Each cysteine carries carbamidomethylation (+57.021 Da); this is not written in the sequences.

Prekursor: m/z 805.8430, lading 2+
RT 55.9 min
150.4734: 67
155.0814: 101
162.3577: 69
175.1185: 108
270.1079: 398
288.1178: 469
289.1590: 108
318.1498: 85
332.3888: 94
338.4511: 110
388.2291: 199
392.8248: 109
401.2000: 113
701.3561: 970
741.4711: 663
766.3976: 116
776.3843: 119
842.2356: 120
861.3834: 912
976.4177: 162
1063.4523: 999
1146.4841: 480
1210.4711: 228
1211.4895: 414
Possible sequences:
1) ATDLM[+15.9949]SDCPSEVNR: 0.99
Modifications: oxidation on M5
Molecular formula: C62H103N19O27S2
Calculated mass: 1609.6712 Da
Mass error: +0.1 ppm
Matched intensity: 73%
Bonds covered: 9 of 13
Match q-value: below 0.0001
Organism: Bdellovibrio bacteriovorus
Order not fixed by the main ion series: A1-D3, P9-E11
Peak identities:
* 1063.45 = y9
* 701.36 = y6
* 861.38 = y7
* 1146.48 = y10-CH4SO
* 288.12 = b3
* 270.11 = b3-H2O
* 1210.47 = y10
* 388.23 = y3
* 976.42 = y8
* 401.20 = b4
* 175.12 = y1
* 289.16 = y2
* 155.08 = b2-H2O

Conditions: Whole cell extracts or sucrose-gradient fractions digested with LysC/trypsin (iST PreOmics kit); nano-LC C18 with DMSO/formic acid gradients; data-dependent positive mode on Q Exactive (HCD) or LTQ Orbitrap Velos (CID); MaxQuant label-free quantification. The sample: organism: Bdellovibrio bacteriovorus; material: cells; extract: whole cell extract; method: Q Exactive, HCD, 120 min gradient. Peptides were generated by digestion with trypsin. The experiment used HCD for fragmentation.